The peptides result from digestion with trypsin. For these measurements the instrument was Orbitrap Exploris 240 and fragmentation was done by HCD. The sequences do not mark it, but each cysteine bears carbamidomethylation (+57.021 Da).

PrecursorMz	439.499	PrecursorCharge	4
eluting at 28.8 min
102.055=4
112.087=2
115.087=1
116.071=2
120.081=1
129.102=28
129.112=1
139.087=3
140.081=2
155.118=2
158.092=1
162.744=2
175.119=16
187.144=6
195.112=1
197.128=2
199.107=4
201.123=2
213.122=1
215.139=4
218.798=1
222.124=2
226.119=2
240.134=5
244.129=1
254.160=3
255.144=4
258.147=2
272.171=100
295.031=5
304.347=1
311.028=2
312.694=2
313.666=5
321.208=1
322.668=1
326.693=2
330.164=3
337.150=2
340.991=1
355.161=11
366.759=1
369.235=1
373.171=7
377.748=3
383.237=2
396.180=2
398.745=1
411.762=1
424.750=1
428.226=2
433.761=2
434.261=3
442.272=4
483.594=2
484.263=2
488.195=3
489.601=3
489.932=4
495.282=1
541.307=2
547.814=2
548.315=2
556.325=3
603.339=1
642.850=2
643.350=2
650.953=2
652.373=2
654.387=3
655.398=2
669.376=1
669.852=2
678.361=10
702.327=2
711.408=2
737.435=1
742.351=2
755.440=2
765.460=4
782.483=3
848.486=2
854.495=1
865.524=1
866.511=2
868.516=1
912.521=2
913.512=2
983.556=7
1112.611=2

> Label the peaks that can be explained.
- 175.119: y1
- 272.171: y2
- 258.147: y4^2
- 322.668: y5^2
- 556.325: b5
- 782.483: b7
- 442.272: b8^2
- 495.282: b13^3
- 158.092: y1-NH3
- 254.160: y2-H2O
- 255.144: y2-NH3
- 313.666: y5-H2O^2
- 742.351: y6-NH3
- 652.373: b6-NH3
- 326.693: b6-NH3^2
- 765.460: b7-NH3
- 383.237: b7-NH3^2
- 865.524: b8-H2O
- 866.511: b8-NH3
- 433.761: b8-NH3^2
- 547.814: b10-NH3^2
- 187.144: int. LT-CO
- 197.128: int. LT-H2O
- 215.139: int. LT
- 244.129: int. KD
- 330.164: int. TLD
- 355.161: int. DEK-H2O
- 373.171: int. DEK
- 428.226: int. AARE
- 488.195: int. DEKD
- 102.055: E immonium
- 112.087: R-NH3 immonium
- 129.112: R immonium
- 548.315: b10-NH3^2 isotope

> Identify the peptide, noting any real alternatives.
{"KAARELLTLDEKDPR": "almost certain"}

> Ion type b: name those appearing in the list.
b5, b7, b8 and b13.

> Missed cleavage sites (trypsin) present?
3 left uncut: after K1, R4 and K12.

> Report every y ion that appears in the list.
y1, y2, y4 and y5.

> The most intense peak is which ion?
The peak at m/z 272.171 is y2: the last 2 residues (PR), charge 1+.